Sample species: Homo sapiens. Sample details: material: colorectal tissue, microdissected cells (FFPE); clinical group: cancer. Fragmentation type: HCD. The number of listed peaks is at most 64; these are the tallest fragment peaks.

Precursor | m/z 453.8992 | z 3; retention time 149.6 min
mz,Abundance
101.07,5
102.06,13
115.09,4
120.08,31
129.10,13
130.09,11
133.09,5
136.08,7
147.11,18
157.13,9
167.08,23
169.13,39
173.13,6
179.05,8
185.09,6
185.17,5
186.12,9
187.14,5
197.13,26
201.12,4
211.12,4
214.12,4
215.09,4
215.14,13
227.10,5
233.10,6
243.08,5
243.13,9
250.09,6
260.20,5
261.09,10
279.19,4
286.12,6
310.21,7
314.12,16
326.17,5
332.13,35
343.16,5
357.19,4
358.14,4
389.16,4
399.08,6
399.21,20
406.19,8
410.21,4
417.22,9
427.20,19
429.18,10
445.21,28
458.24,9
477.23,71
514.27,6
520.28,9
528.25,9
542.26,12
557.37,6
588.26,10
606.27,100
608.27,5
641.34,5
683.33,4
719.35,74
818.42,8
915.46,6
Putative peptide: EMAIPVLEARAC(cam)
Confidence: 0.99
Mass error: +5.2 ppm
Cleavages seen: 10 of 11
Protein: Delta-1-pyrroline-5-carboxylate synthase (ALDH18A1, P54886)
Protein positions: 150-161
Taxon: Homo sapiens
Precursor neutral mass: 1358.676 Da
Order not fixed by the main ion series: E1-M2
Assigned peaks: 179.05 (y1), 250.09 (y2), 406.19 (y3), 477.23 (y4), 606.27 (y5), 719.35 (y6), 818.42 (y7), 458.24 (y8++), 261.09 (b2), 332.13 (b3), 445.21 (b4), 542.26 (b5), 641.34 (b6), 389.16 (y3-NH3), 588.26 (y5-H2O), 243.08 (b2-H2O), 314.12 (b3-H2O), 427.20 (b4-H2O), 102.06 (a1), 233.10 (a2), 417.22 (a4), 514.27 (a5), 169.13 (PV-CO internal), 197.13 (PV internal), 215.14 (LE-CO internal), 243.13 (LE internal), 310.21 (IPV internal), 357.19 (EAR internal)